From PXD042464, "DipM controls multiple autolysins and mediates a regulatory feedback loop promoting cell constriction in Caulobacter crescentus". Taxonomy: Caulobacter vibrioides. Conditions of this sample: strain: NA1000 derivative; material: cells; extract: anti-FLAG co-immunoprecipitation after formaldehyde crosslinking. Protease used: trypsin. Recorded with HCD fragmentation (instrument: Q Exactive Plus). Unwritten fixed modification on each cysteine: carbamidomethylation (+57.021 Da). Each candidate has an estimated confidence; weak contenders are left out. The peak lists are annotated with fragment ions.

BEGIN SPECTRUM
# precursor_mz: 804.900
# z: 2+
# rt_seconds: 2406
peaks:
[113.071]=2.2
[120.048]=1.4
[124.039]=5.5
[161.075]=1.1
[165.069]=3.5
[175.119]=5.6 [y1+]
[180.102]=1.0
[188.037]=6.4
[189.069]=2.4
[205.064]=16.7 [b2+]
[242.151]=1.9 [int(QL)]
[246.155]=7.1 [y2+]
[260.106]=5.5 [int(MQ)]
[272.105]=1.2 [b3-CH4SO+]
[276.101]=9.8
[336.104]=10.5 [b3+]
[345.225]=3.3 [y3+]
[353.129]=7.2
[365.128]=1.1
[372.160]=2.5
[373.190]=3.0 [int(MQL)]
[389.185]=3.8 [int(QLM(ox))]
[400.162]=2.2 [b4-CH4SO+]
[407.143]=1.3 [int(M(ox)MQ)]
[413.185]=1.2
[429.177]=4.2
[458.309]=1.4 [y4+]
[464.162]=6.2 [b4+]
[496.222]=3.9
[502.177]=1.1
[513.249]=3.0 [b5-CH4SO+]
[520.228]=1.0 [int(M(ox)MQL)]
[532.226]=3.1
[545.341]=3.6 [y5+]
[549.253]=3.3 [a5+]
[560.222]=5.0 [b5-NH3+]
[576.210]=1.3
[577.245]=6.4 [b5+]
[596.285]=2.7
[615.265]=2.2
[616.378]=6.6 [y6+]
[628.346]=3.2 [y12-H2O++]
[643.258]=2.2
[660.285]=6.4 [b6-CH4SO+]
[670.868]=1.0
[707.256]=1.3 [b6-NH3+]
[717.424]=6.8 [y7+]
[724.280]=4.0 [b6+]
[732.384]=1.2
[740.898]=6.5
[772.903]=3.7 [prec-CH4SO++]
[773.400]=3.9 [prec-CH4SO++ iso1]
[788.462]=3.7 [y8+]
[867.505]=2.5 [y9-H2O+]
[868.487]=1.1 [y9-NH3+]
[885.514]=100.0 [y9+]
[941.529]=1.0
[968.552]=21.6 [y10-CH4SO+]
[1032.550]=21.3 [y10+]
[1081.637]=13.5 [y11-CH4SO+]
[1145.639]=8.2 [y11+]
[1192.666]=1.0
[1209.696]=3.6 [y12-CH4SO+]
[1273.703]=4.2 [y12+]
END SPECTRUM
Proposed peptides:
  GM(ox)MQLM(ox)PATASLVAR (confidence 90%)
  GMM(ox)QLM(ox)PATASLVAR (confidence 5%)
Localization is not certain.
Modified residues: oxidation on M2 and oxidation on M6; Elemental formula: C66H117N19O21S3; Calculated monoisotopic mass: 1607.7834 Da; Intensity explained: 80%; Bond coverage: 13 of 14; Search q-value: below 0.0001; From protein: Soluble lytic murein transglycosylase SdpA (sdpA, A0A0H3C7P1); Location: 554-568; Organism: Caulobacter vibrioides; Neutral mass: 1607.785 Da